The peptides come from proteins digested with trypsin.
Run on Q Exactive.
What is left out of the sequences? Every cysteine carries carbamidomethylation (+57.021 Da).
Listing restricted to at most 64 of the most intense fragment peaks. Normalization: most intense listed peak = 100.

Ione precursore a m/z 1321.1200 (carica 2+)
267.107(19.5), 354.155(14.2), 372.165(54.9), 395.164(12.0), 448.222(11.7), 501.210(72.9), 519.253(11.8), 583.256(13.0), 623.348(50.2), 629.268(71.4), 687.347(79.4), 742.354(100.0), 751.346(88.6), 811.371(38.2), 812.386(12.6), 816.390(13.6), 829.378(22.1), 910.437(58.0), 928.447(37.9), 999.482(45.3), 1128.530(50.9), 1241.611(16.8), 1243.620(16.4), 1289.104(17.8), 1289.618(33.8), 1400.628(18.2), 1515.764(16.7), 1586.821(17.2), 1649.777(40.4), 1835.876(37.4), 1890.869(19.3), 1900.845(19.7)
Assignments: 267.107: internal-HE | 354.155: b(3)-H2O | 372.165: b(3) | 395.164: internal-HEQ | 501.210: b(4) | 583.256: y(5) | 629.268: b(5) | 687.347: y(7)-CH4SO | 742.354: b(6) | 751.346: y(7) | 811.371: b(7)-H2O | 816.390: y(8)-CH4SO | 829.378: b(7) | 910.437: b(8)-H2O | 928.447: b(8) | 999.482: b(9) | 1128.530: b(10) | 1241.611: b(11) | 1400.628: y(13) | 1649.777: y(16)-CH4SO | 1835.876: y(18)-CH4SO | 1890.869: b(17)
Interpretation: AYHEQLSVAEITNSAFEPASMM(ox)AK
How sure: less likely
Other possibilities: AYHEQLSVAEITNASFEPASM(ox)MAK - less likely; AYHEQLSVAEITNSAFEPASM(ox)MAK - less likely